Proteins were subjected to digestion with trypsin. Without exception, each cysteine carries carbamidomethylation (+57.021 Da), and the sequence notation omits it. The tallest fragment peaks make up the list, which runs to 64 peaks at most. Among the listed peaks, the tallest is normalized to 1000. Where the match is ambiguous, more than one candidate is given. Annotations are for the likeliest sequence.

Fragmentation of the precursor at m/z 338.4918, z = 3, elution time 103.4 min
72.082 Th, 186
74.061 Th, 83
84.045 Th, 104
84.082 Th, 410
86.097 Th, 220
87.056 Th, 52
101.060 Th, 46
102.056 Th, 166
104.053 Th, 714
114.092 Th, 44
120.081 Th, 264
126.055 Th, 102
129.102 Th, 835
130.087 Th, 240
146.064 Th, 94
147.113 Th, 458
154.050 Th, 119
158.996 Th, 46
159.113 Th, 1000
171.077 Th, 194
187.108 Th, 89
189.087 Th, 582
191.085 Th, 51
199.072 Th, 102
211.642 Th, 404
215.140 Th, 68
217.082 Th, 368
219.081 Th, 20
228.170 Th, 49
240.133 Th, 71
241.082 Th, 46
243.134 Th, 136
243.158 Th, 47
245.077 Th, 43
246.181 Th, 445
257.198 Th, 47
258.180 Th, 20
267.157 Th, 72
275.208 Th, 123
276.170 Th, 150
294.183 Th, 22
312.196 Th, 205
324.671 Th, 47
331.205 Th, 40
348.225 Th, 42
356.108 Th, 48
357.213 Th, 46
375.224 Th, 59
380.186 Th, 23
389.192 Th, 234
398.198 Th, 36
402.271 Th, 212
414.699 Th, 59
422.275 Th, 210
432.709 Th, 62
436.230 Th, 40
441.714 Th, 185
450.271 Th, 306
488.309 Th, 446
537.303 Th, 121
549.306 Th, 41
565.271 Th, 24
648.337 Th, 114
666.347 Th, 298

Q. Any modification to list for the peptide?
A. No, nothing to report.

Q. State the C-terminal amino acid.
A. K (lysine).

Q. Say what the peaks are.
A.
- 147.113: y1+ +K
- 74.061: y1++
- 275.208: y2+ +K
- 422.275: y3+ +F
- 211.642: y3++
- 537.303: y4+ +D
- 666.347: y5+ +E
- 398.198: y6++ +E
- 441.714: y7++ +S
- 219.081: b2+ +MS
- 129.102: y1-H2O+
- 130.087: y1-NH3+
- 257.198: y2-H2O+
- 258.180: y2-NH3+
- 648.337: y5-H2O+
- 324.671: y5-H2O++
- 389.192: y6-H2O++
- 432.709: y7-H2O++
- 191.085: a2+
- 84.045: imm. E-H2O
- 84.082: imm. K-NH3
- 102.056: imm. E
- 104.053: imm. M
- 120.081: imm. F

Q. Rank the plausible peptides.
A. MSEEDFKK
Match confidence: 99%
Runners-up: none

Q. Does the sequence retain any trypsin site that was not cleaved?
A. Yes: after K7 (1 in all).

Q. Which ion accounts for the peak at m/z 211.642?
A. The peak at m/z 211.642 is the ion y3++, which here means the last 3 residues (FKK), charge 2+.

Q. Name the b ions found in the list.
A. b2.